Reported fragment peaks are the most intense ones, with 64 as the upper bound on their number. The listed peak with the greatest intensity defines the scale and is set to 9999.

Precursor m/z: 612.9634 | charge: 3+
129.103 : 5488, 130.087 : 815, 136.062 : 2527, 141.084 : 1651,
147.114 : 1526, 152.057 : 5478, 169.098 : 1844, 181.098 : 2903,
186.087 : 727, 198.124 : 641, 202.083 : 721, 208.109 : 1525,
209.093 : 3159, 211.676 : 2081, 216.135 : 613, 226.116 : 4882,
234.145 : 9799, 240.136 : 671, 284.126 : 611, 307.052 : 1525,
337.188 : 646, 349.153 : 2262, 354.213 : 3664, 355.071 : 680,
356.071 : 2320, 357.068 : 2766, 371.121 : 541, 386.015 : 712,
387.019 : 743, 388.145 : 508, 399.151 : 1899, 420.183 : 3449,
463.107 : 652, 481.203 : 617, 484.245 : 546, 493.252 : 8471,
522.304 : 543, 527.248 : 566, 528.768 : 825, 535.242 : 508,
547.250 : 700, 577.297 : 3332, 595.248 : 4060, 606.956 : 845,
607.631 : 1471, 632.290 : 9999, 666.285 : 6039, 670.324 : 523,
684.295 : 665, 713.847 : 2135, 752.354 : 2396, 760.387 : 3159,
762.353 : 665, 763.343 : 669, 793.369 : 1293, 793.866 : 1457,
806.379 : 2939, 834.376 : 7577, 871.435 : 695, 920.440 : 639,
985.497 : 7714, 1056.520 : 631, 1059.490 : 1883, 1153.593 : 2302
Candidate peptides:
  QPANSDAPAPQKPDADSK (high, 99%)
Mods: none; Calculated mass: 1835.8650 Da; Precursor error: +1.8 ppm; Share of listed intensity explained: 75%; Cleavages seen: 11 of 17; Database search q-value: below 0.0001; Protein match: Acetyl-coenzyme A carboxylase carboxyl transferase subunit beta (accD, Q57AF3); Order not fixed by the main ion series: Q1-P2, A3-N4, D6-A7, P10-Q11, D14-D16
What each peak is:
147.11 y1
234.15 y2
535.24 y5
632.29 y6
760.39 y7
985.50 y9
493.25 y9++
1056.52 y10
528.77 y10++
1153.59 y11
577.30 y11++
670.32 y13++
713.85 y14++
806.38 y16++
226.12 b2
684.30 b7
129.10 y1-H2O
130.09 y1-NH3
216.14 y2-H2O
484.25 y9-H2O++
762.35 y15-NH3++
208.11 b2-H2O
209.09 b2-NH3
481.20 b5-NH3
595.25 b6-H2O
666.29 b7-H2O
763.34 b8-H2O
834.38 b9-H2O
1059.49 b11-H2O
793.37 b16-H2O++
793.87 b16-NH3++
198.12 a2
606.96 parent-H2O+++
169.10 internal-PA
186.09 internal-AN
202.08 internal-NS
240.14 internal-APA
284.13 internal-DAP
337.19 internal-APAP
354.21 internal-PQK
388.15 internal-ANSD
399.15 internal-PDAD
522.30 internal-PAPQK

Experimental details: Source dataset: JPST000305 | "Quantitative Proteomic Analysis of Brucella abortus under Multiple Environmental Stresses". Sample origin: Brucella abortus. The peptides result from digestion with trypsin. Analysis was carried out on Q Exactive.